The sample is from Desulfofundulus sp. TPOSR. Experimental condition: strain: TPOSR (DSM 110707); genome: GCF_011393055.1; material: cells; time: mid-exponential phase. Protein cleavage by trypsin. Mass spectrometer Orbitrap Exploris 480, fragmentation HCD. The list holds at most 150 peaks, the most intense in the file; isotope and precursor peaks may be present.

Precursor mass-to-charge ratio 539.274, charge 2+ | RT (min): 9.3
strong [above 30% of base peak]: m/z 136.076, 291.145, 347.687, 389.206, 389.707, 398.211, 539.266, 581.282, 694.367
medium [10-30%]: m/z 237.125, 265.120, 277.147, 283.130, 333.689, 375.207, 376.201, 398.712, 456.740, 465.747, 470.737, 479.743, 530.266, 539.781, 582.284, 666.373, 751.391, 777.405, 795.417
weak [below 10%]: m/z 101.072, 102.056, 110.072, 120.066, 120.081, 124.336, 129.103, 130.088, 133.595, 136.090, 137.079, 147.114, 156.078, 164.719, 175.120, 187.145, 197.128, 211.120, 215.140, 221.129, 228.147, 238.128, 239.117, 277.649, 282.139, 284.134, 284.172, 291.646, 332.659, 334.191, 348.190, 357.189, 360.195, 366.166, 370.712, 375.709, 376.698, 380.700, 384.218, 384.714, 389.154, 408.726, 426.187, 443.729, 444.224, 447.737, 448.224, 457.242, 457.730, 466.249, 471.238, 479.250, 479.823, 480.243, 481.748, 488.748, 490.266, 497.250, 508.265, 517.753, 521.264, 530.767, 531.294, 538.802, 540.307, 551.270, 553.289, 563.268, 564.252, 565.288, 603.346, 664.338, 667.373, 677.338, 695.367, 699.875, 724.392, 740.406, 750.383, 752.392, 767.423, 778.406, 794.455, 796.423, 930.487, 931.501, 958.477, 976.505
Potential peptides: {"ARESHLTYT": "confident"}
Modifications: none
Calculated mass: 1076.5251 Da
Explained intensity: 72%
Bonds covered: 7 of 8
Cleavage: one end was not made by the enzyme
Residues the ladder does not order: A1-R2
Matched peaks: 120.066 (y1) | 283.130 (y2) | 228.147 (b2) | 357.189 (b3) | 444.224 (b4) | 581.282 (b5) | 291.145 (b5^2) | 694.367 (b6) | 347.687 (b6^2) | 795.417 (b7) | 398.211 (b7^2) | 958.477 (b8) | 479.743 (b8^2) | 102.056 (y1-H2O) | 265.120 (y2-H2O) | 366.166 (y3-H2O) | 479.250 (y4-H2O) | 211.120 (b2-NH3) | 563.268 (b5-H2O) | 564.252 (b5-NH3) | 282.139 (b5-H2O^2) | 677.338 (b6-NH3) | 777.405 (b7-H2O) | 389.206 (b7-H2O^2) | 470.737 (b8-H2O^2) | 553.289 (a5) | 666.373 (a6) | 767.423 (a7) | 930.487 (a8) | 530.266 (prec-H2O^2) | 187.145 (LT-CO internal) | 197.128 (LT-H2O internal) | 215.140 (LT internal) | 110.072 (immonium H) | 136.076 (immonium Y) | 137.079 (immonium Y M+1) | 284.134 (y2 M+1) | 291.646 (b5^2 M+1) | 348.190 (b6^2 M+1) | 389.707 (b7-H2O^2 M+1) | 398.712 (b7^2 M+1) | 471.238 (b8-H2O^2 M+1) | 480.243 (b8^2 M+1) | 530.767 (prec-H2O^2 M+1) | 582.284 (b5 M+1) | 667.373 (a6 M+1) | 695.367 (b6 M+1) | 778.406 (b7-H2O M+1) | 796.423 (b7 M+1)